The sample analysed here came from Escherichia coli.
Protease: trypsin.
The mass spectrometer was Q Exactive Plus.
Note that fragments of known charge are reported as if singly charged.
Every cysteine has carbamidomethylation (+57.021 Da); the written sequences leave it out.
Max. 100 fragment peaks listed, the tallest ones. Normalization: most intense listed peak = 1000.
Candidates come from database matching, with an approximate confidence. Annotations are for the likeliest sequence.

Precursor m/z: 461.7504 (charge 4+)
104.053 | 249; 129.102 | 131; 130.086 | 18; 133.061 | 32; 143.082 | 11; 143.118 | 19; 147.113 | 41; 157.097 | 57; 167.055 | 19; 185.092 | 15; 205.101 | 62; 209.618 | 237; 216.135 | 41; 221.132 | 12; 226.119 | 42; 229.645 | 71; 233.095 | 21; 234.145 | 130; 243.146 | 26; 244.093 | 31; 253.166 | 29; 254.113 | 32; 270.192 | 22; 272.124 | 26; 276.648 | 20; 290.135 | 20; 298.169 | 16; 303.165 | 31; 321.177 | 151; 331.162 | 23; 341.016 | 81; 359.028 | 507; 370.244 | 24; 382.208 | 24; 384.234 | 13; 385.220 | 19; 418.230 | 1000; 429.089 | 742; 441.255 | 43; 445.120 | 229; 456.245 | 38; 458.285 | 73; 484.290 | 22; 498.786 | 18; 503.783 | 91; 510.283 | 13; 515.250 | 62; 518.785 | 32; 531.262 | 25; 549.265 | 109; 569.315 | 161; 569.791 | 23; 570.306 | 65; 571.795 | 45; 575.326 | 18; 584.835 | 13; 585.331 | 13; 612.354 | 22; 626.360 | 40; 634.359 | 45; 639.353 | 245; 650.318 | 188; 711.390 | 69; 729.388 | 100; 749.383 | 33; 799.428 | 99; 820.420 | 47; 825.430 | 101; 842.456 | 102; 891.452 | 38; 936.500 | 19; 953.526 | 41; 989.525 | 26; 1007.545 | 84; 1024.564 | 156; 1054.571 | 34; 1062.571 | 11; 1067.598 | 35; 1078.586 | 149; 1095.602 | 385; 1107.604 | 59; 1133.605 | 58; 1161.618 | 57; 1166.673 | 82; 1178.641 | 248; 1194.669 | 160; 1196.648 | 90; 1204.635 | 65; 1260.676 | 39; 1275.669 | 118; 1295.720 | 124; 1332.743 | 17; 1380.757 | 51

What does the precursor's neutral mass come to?
1842.972 Da. Working: subtract the proton mass 1.00728 from the m/z, then multiply by 4.

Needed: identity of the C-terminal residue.
It is lysine (K).

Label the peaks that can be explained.
147.113 → y1
234.145 → y2
321.177 → y3
418.230 → y4
209.618 → y4 2+
549.265 → y5
650.318 → y6
749.383 → y7
820.420 → y8
891.452 → y9
510.283 → y10 2+
1133.605 → y11
1204.635 → y12
1275.669 → y13
270.192 → b2
384.234 → b3
441.255 → b4
221.132 → b4 2+
569.315 → b5
711.390 → b7
825.430 → b8
953.526 → b9
1024.564 → b10
1095.602 → b11
1194.669 → b12
1295.720 → b13
129.102 → y1-H2O
130.086 → y1-NH3
216.135 → y2-H2O
303.165 → y3-H2O
531.262 → y5-H2O
253.166 → b2-NH3
276.648 → b5-NH3 2+
936.500 → b9-NH3
1007.545 → b10-NH3
503.783 → b10-H2O 2+
639.353 → b13-H2O 2+
1166.673 → a12
143.082 → internal AA
157.097 → internal PS-CO
185.092 → internal PS
205.101 → internal TM-CO
233.095 → internal TM
243.146 → internal NK
254.113 → internal PSS-H2O
272.124 → internal PSS
370.244 → internal KAAV
385.220 → internal AANK
104.053 → imm(M)

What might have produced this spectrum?
IRNGQAANKAAVTMPSSK
Estimated probability: 0.99
Not ruled out: none

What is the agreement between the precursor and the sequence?
The expected m/z is 461.7506, making the error -0.5 ppm.

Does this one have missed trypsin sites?
2 missed, following R2 and K9.